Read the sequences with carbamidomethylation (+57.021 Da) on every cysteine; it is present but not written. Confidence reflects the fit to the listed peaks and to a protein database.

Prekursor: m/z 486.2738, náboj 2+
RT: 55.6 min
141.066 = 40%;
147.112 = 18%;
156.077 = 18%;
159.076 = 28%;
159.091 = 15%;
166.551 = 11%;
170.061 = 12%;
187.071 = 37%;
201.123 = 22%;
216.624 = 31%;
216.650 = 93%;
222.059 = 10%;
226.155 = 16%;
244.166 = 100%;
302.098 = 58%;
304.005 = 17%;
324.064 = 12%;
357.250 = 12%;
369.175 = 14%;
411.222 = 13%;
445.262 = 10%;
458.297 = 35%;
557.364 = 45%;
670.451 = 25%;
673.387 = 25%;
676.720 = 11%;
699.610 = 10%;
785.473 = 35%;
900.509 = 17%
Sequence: ADDLVTLPK, probability 99%
Modified residues: none
Formula: C43H74N10O15
Monoisotopic mass: 970.5335 Da
Intensity explained: 57%
Bond coverage: 8 of 8
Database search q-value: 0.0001
Protein match: Enoyl-[acyl-carrier-protein] reductase, mitochondrial (mecr, Q6GQN8)
Protein positions: 148-156
Measured neutral mass: 970.533 Da
Residues the ladder does not order: none
Ions assigned: 147.112 y1; 159.076 a2; 187.071 b2; 201.123 int(VT); 226.155 y2-H2O; 244.166 y2; 302.098 b3; 357.250 y3; 458.297 y4; 557.364 y5; 670.451 y6; 785.473 y7; 900.509 y8

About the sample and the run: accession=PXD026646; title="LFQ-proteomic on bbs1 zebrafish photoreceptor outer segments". Sample source (organism): Danio rerio. Sample details: material: photoreceptor outer segments (retina); genotype: bbs1 knockout; time: adult, 5 months; extract: sucrose gradient enriched outer segments. Cleaved with trypsin. Acquisition: HCD on Q Exactive HF.